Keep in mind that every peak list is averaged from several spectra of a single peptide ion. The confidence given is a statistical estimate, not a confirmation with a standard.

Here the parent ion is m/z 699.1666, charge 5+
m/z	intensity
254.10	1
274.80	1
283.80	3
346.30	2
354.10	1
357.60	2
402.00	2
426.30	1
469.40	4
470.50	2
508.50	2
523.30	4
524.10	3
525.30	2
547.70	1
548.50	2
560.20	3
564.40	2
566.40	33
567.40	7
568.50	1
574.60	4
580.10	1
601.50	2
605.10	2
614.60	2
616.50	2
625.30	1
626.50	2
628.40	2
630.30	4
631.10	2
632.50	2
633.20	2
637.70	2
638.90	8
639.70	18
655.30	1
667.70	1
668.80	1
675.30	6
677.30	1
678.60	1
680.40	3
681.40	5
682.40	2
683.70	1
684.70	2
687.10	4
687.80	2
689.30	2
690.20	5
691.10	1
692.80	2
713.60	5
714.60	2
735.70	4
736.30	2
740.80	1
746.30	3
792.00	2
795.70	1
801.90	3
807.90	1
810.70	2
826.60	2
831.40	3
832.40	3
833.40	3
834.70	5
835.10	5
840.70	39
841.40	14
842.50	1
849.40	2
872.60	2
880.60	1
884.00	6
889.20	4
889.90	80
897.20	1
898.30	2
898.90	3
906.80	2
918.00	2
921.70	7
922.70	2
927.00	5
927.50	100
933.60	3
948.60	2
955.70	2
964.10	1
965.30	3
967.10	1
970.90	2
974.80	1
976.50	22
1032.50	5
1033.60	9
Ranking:
* RPKPRPPTDIC[Carbamidomethyl]SC[Carbamidomethyl]DDNLGRPSVFIFPPKPK (good, 90%)
Elemental formula: C155H247N45O43S2 | Matched intensity: 49% | From protein: Ig gamma-2C chain C region (P20762) | Residues: 101-130 | Protein's organism: Rattus norvegicus | Residues the ladder does not order: R1-D14, D15-F23, P27-K30
Annotated peaks: y4 (469.40) | y5 (566.40) | y6 (713.60) | y7 (826.60) | b14++ (841.40) | b24+++ (927.50) | b25+++ (976.50) | b23+++ or b15-H2O++ (889.90) | y4 13C (470.50) | y5 13C (567.40)

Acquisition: Sample species: Rattus norvegicus. Fragmentation = CID. Fragment tolerance: 0.5 m/z.